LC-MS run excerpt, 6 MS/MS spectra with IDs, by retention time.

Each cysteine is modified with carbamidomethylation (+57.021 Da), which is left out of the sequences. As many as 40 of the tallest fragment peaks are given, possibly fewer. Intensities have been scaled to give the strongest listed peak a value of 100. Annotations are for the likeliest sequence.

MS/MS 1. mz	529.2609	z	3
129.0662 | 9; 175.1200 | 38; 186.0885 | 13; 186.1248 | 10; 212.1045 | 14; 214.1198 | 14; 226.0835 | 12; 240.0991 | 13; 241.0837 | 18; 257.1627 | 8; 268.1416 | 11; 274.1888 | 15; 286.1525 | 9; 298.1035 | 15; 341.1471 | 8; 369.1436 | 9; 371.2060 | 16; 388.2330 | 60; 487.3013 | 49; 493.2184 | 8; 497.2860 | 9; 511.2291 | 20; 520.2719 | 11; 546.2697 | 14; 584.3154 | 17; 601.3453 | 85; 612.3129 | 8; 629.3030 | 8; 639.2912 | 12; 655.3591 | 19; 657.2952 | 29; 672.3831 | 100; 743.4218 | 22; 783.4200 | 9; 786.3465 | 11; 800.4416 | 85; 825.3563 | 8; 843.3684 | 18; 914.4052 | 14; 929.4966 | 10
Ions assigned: internal-GA 129.0662 | y1+ 175.1200 | internal-AN 186.0885 | internal-NV-CO 186.1248 | internal-NV 214.1198 | y2-NH3+ 257.1627 | b2-H2O+ 268.1416 | y2+ 274.1888 | b2+ 286.1525 | y3-NH3+ 371.2060 | y3+ 388.2330 | y4+ 487.3013 | b9++ 493.2184 | b4-H2O+ 511.2291 | y10-H2O++ 520.2719 | y5-NH3+ 584.3154 | y5+ 601.3453 | a5+ 629.3030 | b5-H2O+ 639.2912 | y6-NH3+ 655.3591 | b5+ 657.2952 | y6+ 672.3831 | y7+ 743.4218 | y8-NH3+ 783.4200 | b6+ 786.3465 | y8+ 800.4416 | b7-H2O+ 825.3563 | b7+ 843.3684 | b8+ 914.4052
Proposed peptide: Q(+0.98)RENQEGAANVNVR, probable, 85%; alternatively QRENQ(+0.98)EGAANVNVR, unlikely, 10%
Too few site-determining ions to place the modification firmly.
Chemical formula: C62H104N24O25
Calculated monoisotopic mass: 1584.7604 Da
Error: +0.3 ppm
Organism: Homo sapiens
Neutral mass: 1584.761 Da

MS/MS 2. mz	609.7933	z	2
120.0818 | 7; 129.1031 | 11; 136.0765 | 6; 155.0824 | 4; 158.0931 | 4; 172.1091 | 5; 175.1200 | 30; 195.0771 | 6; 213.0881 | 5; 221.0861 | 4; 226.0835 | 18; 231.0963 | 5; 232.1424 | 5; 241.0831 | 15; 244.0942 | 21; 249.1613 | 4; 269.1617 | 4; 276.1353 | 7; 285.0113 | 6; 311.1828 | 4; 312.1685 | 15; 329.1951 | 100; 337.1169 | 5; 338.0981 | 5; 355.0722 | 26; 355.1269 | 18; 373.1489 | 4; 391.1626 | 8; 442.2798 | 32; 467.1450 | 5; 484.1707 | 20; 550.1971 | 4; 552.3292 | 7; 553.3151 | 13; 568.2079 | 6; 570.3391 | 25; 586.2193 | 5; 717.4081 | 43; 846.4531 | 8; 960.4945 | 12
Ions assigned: imm F 120.0818 | internal-PG 155.0824 | y1-NH3+ 158.0931 | y1+ 175.1200 | internal-EN-H2O 226.0835 | a2+ 231.0963 | y2+ 232.1424 | b2-H2O+ 241.0831 | internal-EN 244.0942 | internal-FQ 276.1353 | y3-H2O+ 311.1828 | y3-NH3+ 312.1685 | y3+ 329.1951 | b3-H2O+ 355.1269 | internal-NEF 391.1626 | y4+ 442.2798 | b4-H2O+ 484.1707 | y5-NH3+ 553.3151 | y5+ 570.3391 | y6+ 717.4081 | y7+ 846.4531 | y8+ 960.4945
Proposed peptide: EENEFQIPGR, confident, 99%
Chemical formula: C52H79N15O19
Calculated monoisotopic mass: 1217.5677 Da
Error: +3.6 ppm
Organism: Homo sapiens
Neutral mass: 1217.572 Da

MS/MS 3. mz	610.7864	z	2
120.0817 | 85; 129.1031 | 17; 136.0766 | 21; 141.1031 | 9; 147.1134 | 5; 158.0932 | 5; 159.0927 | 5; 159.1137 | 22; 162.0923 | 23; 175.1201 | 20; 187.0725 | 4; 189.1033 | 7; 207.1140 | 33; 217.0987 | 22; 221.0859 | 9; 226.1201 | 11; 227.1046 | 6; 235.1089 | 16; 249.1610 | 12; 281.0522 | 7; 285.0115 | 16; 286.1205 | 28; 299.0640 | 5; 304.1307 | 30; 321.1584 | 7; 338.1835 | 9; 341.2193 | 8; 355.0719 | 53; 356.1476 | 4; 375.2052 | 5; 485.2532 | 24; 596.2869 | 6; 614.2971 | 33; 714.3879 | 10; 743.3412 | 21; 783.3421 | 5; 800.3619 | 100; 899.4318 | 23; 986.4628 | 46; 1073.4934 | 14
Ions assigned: imm F 120.0817 | imm Y 136.0766 | y1-NH3+ 158.0932 | y1+ 175.1201 | internal-GE 187.0725 | a2+ 207.1140 | b2-H2O+ 217.0987 | b2+ 235.1089 | b3-H2O+ 304.1307 | y2-NH3+ 321.1584 | y2+ 338.1835 | y3+ 485.2532 | y4-H2O+ 596.2869 | y4+ 614.2971 | y5+ 743.3412 | y6-NH3+ 783.3421 | y6+ 800.3619 | y7+ 899.4318 | y8+ 986.4628 | y9+ 1073.4934
Proposed peptide: FSSVGEEFYR, confident, 99%
Chemical formula: C56H77N13O18
Calculated monoisotopic mass: 1219.5510 Da
Error: +6.0 ppm
Organism: Homo sapiens
Neutral mass: 1219.558 Da

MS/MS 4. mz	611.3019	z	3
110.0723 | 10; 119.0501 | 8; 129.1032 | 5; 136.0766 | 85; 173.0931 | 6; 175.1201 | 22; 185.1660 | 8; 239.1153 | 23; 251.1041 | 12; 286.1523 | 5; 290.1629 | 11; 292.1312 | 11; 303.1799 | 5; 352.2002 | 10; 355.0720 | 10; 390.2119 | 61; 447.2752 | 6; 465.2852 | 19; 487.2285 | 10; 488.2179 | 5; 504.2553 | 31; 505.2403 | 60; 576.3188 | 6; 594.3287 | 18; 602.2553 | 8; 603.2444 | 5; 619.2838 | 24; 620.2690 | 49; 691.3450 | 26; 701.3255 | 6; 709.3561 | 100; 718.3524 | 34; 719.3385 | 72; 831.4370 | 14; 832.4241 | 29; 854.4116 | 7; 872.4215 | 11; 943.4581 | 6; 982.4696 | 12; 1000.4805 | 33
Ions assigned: imm H 110.0723 | imm Y 136.0766 | y1+ 175.1201 | b2+ 239.1153 | y2-NH3+ 286.1523 | internal-YQ 292.1312 | y2+ 303.1799 | b3+ 352.2002 | y3+ 390.2119 | b4-H2O+ 447.2752 | b4+ 465.2852 | y4-H2O+ 487.2285 | y4-NH3+ 488.2179 | y4+ 505.2403 | b5-H2O+ 576.3188 | b5+ 594.3287 | y5-H2O+ 602.2553 | y5-NH3+ 603.2444 | y5+ 620.2690 | b6-H2O+ 691.3450 | y6-H2O+ 701.3255 | b6+ 709.3561 | y6+ 719.3385 | y7+ 832.4241 | b7-H2O+ 854.4116 | b7+ 872.4215 | y8-NH3+ 943.4581 | b8-H2O+ 982.4696 | b8+ 1000.4805
Proposed peptide: HTLLEDYQIVDN(+0.98)SQR, confident, 99%
Chemical formula: C78H122N22O29
Calculated monoisotopic mass: 1830.8748 Da
Error: +4.9 ppm
Organism: Homo sapiens
Neutral mass: 1830.884 Da

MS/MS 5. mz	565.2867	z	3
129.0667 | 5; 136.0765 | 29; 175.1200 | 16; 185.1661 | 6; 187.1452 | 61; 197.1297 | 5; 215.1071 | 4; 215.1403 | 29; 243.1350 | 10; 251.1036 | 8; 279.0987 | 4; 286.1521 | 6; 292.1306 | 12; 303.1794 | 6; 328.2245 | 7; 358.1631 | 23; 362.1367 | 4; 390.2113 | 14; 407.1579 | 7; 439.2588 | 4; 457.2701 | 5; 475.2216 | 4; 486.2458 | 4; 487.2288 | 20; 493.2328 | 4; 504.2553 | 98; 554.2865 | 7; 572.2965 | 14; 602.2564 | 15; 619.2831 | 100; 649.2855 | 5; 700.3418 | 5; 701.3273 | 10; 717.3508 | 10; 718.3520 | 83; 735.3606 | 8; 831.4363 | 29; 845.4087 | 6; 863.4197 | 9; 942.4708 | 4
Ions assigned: imm Y 136.0765 | y1+ 175.1200 | a2+ 187.1452 | b2-H2O+ 197.1297 | b2+ 215.1403 | internal-LE 243.1350 | internal-DY-CO 251.1036 | internal-DY 279.0987 | y2-NH3+ 286.1521 | internal-YQ 292.1306 | y2+ 303.1794 | b3+ 328.2245 | internal-LED 358.1631 | y3+ 390.2113 | internal-DYQ 407.1579 | b4-H2O+ 439.2588 | b4+ 457.2701 | y4-H2O+ 486.2458 | y4-NH3+ 487.2288 | y4+ 504.2553 | b5-H2O+ 554.2865 | b5+ 572.2965 | y5-NH3+ 602.2564 | y5+ 619.2831 | y6-H2O+ 700.3418 | y6-NH3+ 701.3273 | b6-H2O+ 717.3508 | y6+ 718.3520 | b6+ 735.3606 | y7+ 831.4363 | b7-H2O+ 845.4087 | b7+ 863.4197 | y8-NH3+ 942.4708
Proposed peptide: TLLEDYQIVDNSQR, confident, 99%
Chemical formula: C72H116N20O27
Calculated monoisotopic mass: 1692.8319 Da
Error: +3.8 ppm
Organism: Homo sapiens
Neutral mass: 1692.838 Da

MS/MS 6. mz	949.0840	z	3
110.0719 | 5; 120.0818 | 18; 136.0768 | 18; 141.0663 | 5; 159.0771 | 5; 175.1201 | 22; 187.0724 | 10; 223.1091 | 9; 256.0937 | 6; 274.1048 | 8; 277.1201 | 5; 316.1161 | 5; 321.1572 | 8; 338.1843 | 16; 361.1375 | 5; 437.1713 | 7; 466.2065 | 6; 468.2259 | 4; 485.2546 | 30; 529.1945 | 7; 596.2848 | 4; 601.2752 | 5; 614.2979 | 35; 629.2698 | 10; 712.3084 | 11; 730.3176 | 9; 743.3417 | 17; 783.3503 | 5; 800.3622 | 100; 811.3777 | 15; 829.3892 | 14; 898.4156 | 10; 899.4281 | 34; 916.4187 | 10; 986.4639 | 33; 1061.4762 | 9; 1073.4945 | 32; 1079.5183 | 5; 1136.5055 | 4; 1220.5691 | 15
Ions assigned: imm H 110.0719 | imm F 120.0818 | imm Y 136.0768 | internal-GT-H2O 141.0663 | internal-GT 159.0771 | y1+ 175.1201 | internal-EG 187.0724 | internal-GTD-H2O 256.0937 | internal-GTD 274.1048 | internal-EF 277.1201 | internal-GEE 316.1161 | y2-NH3+ 321.1572 | y2+ 338.1843 | internal-GTDS 361.1375 | internal-YGTD 437.1713 | b5+ 466.2065 | y3-NH3+ 468.2259 | y3+ 485.2546 | y4-H2O+ 596.2848 | a6+ 601.2752 | y4+ 614.2979 | b6+ 629.2698 | b7-H2O+ 712.3084 | b7+ 730.3176 | y5+ 743.3417 | y6+ 800.3622 | b8-H2O+ 811.3777 | b8+ 829.3892 | b9-H2O+ 898.4156 | y7+ 899.4281 | b9+ 916.4187 | y8+ 986.4639 | b10-H2O+ 1061.4762 | y9+ 1073.4945 | b11+ 1136.5055 | y10+ 1220.5691
Proposed peptide: AAEGHYTVSYGTDSGEFSSVGEEFYR, confident, 99%
Chemical formula: C125H173N31O46
Calculated monoisotopic mass: 2844.2151 Da
Error: +5.3 ppm
Organism: Homo sapiens
Neutral mass: 2844.230 Da

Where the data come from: The sample is from Homo sapiens. Which fragmentation method? HCD.